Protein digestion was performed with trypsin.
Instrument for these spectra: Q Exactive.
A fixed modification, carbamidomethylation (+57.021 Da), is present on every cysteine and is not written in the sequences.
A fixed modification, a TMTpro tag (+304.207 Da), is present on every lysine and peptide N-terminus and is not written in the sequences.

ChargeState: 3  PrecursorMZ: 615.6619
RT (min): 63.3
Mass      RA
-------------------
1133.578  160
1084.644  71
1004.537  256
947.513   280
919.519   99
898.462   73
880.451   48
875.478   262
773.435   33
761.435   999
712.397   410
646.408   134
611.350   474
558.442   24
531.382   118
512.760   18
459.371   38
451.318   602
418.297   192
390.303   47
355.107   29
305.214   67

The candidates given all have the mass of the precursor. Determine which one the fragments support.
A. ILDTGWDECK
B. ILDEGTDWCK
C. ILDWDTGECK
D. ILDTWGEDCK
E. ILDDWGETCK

E (ILDDWGETCK).

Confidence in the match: near certain
Matched peaks: y1 at 451.318, y2 at 611.350, y3 at 712.397, y5 at 898.462, b1 at 418.297, b2 at 531.382, b3 at 646.408, b4 at 761.435, b5 at 947.513, b6 at 1004.537, b7 at 1133.578, y5-H2O at 880.451, a1 at 390.303, a5 at 919.519, tag ion at 305.214